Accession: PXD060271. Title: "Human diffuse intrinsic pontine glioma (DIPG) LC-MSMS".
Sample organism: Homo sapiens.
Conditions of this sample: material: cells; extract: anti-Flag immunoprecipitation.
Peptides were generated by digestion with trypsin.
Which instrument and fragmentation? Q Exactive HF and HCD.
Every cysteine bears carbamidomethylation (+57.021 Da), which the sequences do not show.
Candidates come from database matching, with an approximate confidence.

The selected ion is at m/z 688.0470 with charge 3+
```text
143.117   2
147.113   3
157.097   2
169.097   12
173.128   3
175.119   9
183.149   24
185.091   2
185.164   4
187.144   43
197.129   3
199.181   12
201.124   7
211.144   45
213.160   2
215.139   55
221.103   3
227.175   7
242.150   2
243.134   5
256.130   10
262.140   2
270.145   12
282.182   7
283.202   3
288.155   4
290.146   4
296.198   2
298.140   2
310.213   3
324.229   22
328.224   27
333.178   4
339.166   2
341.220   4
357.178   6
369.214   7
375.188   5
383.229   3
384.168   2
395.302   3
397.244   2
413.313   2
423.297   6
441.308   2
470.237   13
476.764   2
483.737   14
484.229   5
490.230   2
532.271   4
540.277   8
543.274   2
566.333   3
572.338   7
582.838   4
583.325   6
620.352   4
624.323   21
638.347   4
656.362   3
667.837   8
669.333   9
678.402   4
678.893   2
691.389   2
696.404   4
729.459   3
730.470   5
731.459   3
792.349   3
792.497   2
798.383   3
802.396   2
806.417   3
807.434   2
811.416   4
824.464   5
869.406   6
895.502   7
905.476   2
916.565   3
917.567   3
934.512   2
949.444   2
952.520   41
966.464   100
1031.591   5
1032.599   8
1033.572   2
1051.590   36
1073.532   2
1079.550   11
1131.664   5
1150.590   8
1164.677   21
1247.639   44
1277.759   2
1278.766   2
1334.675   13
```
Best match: TLLISSLSPALPAEHLEDR
Confidence in the match: 99%
PTMs: none
Molecular formula: C91H152N24O30
Cleavages seen: 14 of 18
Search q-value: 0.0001
Source protein: Putative RNA-binding protein 15B (RBM15B, Q8NDT2)
Residues: 140-158
Protein's organism: Homo sapiens
Precursor neutral mass: 2061.119 Da
Labelled peaks: 175.119 y1 | 290.146 y2 | 532.271 y4 | 669.333 y5 | 798.383 y6 | 869.406 y7 | 966.464 y8 | 483.737 y8 2+ | 1079.550 y9 | 540.277 y9 2+ | 1150.590 y10 | 1247.639 y11 | 624.323 y11 2+ | 1334.675 y12 | 667.837 y12 2+ | 811.416 y15 2+ | 215.139 b2 | 328.224 b3 | 441.308 b4 | 949.444 y8-NH3 | 197.129 b2-H2O | 310.213 b3-H2O | 423.297 b4-H2O | 187.144 a2 | 413.313 a4 | 157.097 int(SP-CO) | 169.097 int(PA) | 173.128 int(IS-CO) | 183.149 int(LP-CO) | 185.091 int(SP) | 199.181 int(LL-CO) | 201.124 int(IS) | 211.144 int(LP) | 227.175 int(LL) | 243.134 int(LE) | 256.130 int(SPA) | 270.145 int(ISS-H2O) | 282.182 int(PAL) | 288.155 int(ISS) | 298.140 int(PAE) | 369.214 int(LSPA) | 375.188 int(SSLS)